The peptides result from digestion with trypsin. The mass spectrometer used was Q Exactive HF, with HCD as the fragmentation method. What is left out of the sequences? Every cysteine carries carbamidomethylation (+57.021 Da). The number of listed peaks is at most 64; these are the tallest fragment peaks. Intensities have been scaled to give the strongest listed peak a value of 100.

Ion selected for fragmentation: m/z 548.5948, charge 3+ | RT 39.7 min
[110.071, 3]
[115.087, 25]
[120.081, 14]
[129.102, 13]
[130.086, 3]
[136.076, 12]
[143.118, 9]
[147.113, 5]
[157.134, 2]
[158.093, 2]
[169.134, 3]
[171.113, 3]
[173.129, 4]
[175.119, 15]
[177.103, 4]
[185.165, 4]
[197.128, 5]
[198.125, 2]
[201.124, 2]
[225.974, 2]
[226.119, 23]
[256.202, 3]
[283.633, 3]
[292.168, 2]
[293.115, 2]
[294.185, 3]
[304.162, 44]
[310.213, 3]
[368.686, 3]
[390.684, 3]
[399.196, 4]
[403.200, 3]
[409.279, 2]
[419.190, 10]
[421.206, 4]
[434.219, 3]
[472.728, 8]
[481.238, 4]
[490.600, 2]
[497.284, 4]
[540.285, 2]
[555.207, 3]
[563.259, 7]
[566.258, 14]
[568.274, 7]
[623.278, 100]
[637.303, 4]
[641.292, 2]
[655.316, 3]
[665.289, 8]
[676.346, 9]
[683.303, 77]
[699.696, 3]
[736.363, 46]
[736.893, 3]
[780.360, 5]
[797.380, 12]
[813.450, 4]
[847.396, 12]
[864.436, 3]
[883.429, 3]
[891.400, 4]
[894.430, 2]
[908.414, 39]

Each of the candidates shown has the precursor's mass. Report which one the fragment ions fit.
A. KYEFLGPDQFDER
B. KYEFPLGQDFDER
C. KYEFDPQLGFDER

Result: C, KYEFDPQLGFDER.

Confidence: high
Peak identities:
- 623.28: y5
- 683.30: b5
- 736.36: y6
- 304.16: y2
- 908.41: b7
- 226.12: internal PQ
- 175.12: y1
- 120.08: imm. F
- 566.26: y4
- 136.08: imm. Y
- 847.40: y7-NH3
- 419.19: y3
- 143.12: internal LG-CO
- 665.29: b5-H2O
- 472.73: y8-NH3²⁺
- 568.27: b4
- 780.36: b6
- 481.24: y8²⁺
- 421.21: b3
- 891.40: b7-NH3
- 171.11: internal LG
- 390.68: b6²⁺
- 368.69: y6²⁺
- 283.63: y4²⁺
- 403.20: b3-H2O
- 555.21: internal YEFD
- 540.29: a4
- 292.17: b2
- 198.13: internal PQ-CO
- 293.12: internal YE
- 158.09: y1-NH3